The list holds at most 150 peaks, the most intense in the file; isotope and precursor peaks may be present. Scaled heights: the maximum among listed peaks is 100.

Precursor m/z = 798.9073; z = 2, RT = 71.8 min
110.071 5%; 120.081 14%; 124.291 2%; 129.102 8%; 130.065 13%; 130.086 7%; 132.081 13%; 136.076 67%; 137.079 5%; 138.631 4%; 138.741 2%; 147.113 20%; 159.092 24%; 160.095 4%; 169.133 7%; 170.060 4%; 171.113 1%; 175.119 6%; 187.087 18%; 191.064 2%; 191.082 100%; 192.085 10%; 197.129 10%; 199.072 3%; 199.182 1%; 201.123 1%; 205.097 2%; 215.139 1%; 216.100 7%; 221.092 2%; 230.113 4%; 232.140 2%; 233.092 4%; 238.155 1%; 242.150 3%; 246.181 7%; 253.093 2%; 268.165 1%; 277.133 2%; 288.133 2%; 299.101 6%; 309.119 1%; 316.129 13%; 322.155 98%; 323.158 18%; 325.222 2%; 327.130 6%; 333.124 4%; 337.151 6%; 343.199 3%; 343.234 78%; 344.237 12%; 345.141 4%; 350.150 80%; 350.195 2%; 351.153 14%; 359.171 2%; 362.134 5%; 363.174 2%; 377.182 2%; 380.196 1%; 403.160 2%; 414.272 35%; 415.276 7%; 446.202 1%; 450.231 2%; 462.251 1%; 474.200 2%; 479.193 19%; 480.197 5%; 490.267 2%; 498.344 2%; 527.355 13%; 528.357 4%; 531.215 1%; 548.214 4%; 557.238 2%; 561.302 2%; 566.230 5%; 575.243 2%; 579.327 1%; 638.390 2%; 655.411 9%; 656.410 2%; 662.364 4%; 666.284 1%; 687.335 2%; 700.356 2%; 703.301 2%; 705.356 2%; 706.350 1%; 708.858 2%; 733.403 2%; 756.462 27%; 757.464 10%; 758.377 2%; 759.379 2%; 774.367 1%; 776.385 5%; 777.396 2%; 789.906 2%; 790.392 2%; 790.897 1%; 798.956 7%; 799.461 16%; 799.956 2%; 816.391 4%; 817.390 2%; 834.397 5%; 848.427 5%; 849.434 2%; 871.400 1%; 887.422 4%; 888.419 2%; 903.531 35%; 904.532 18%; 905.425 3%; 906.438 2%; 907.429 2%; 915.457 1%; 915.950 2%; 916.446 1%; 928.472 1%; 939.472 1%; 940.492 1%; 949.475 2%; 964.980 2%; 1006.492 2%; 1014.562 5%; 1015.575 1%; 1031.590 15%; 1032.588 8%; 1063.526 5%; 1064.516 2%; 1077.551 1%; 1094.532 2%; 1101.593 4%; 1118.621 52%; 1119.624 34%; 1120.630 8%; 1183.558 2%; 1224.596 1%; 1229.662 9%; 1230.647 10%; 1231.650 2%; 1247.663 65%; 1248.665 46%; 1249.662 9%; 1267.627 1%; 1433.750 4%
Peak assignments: 147.113 [y1], 246.181 [y2], 343.234 [y3], 414.272 [y4], 527.355 [y5], 655.411 [y6], 756.462 [y7], 903.531 [y8], 1031.590 [y9], 1118.621 [y10], 1247.663 [y11], 1433.750 [y12], 350.150 [b2], 479.193 [b3], 566.230 [b4], 129.102 [y1-18], 130.086 [y1-17], 325.222 [y3-18], 638.390 [y6-17], 1014.562 [y9-17], 1101.593 [y10-17], 1229.662 [y11-18], 1230.647 [y11-17], 708.858 [y12-17^2], 548.214 [b4-18], 322.155 [a2], 789.906 [parent-18^2], 790.392 [parent-17^2], 169.133 [internal PV-28], 197.129 [internal PV], 216.100 [internal SQ], 230.113 [internal TQ], 242.150 [internal QL], 268.165 [internal APV], 288.133 [internal WE-28], 316.129 [internal WE], 327.130 [internal ESQ-18], 343.199 [internal TQL], 345.141 [internal ESQ], 359.171 [internal QFT-18], 377.182 [internal QFT], 403.160 [internal WES], 490.267 [internal FTQL], 120.081 [immonium F], 136.076 [immonium Y], 159.092 [immonium W], 137.079 [immonium Y iso1], 160.095 [immonium W iso1], 323.158 [a2 iso1], 344.237 [y3 iso1], 351.153 [b2 iso1], 415.276 [y4 iso1], 480.197 [b3 iso1], 528.357 [y5 iso1], 656.410 [y6 iso1], 757.464 [y7 iso1], 790.897 [parent-17^2 iso1], 904.532 [y8 iso1], 1032.588 [y9 iso1], 1119.624 [y10 iso1], 1120.630 [y10 iso2], 1231.650 [y11-17 iso1], 1248.665 [y11 iso1], 1249.662 [y11 iso2]
Proposed peptide: YWESQFTQLAPVK
P(correct): 0.99
Modifications: none
Bonds covered: 12 of 12
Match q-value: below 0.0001
Protein match: Putative transcriptional regulator, MerR family (Pden_1864, A1B367)
Protein positions: 27-39
Measured neutral mass: 1595.800 Da
Order not shown by the fragments: none

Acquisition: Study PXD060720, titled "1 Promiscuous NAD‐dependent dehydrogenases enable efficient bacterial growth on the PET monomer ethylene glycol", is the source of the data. The analysed material came from Paracoccus denitrificans SD1. The sample: material: cells. The proteins were cleaved with trypsin. The mass spectrometer used was Orbitrap Exploris 480, with HCD as the fragmentation method.